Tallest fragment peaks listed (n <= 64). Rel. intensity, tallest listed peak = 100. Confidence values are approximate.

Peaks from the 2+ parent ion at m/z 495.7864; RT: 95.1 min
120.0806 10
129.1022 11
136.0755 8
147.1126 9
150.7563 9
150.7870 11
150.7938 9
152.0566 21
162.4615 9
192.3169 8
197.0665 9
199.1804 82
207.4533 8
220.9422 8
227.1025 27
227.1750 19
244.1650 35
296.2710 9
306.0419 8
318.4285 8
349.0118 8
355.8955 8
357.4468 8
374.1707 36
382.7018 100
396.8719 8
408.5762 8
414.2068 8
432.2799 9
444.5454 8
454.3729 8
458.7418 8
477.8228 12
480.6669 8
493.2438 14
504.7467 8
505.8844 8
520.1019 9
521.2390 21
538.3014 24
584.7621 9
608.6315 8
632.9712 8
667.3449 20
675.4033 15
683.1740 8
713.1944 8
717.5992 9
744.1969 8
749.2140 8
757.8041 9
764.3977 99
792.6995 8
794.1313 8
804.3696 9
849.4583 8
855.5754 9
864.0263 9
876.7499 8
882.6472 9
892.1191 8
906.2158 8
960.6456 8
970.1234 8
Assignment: ILPEFFPK, very strong
Monoisotopic mass: 989.5586 Da; Bonds covered: 5 of 7; Measured neutral mass: 989.558 Da; Order not fixed by the main ion series: none
Ions assigned: 147.1126: y1, 244.1650: y2, 538.3014: y4, 667.3449: y5, 764.3977: y6, 382.7018: y6 2+, 227.1750: b2, 129.1022: y1-H2O, 199.1804: a2, 227.1025: PE internal, 374.1707: PEF internal, 521.2390: PEFF internal, 120.0806: imm F

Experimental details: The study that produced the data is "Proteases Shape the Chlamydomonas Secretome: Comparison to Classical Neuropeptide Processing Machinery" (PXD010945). Sample species: Chlamydomonas reinhardtii. The proteins had been digested by trypsin. Instrument | Orbitrap Fusion.